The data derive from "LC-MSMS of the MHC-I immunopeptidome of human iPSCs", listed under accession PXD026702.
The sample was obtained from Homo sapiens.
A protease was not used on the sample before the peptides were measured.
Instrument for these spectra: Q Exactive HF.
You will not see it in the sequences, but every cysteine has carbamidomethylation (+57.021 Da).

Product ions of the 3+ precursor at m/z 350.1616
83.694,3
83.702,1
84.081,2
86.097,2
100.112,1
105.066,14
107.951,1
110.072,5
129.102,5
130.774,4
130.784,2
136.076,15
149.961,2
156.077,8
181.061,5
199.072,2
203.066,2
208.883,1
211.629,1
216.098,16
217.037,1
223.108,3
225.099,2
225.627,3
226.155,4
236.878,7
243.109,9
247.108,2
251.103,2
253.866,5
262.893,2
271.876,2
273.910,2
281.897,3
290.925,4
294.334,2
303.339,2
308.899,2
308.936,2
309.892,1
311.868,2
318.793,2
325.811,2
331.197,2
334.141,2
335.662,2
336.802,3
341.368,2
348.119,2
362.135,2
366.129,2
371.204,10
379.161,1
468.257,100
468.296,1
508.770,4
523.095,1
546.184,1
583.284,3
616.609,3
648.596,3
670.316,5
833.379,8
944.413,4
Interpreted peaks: y1 at 156.077, y2 at 243.109, y3 at 371.204, y4 at 468.257, y5 at 583.284, y6 at 670.316, y6 2+ at 335.662, y7 at 833.379, b2 at 216.098, b3 at 379.161, y2-H2O at 225.099, y4-H2O 2+ at 225.627, y8-NH3 at 944.413, b2-NH3 at 199.072, b3-NH3 at 362.135, int SD at 203.066, int YS-CO at 223.108, int PK at 226.155, int YS at 251.103, int YSD-H2O at 348.119, int YSD at 366.129, imm(K-NH3) at 84.081, imm(H) at 110.072, imm(Y) at 136.076
Rank 1: SQYSDPKSH (0.99)
Elemental formula: C44H65N13O17
Explained intensity: 66%
Bond coverage: 7 of 8
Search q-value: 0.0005
Protein match: Katanin p60 ATPase-containing subunit A1 (KATNA1, O75449)
Protein's organism: Homo sapiens
Measured neutral mass: 1047.463 Da
Residues the ladder does not order: S1-Q2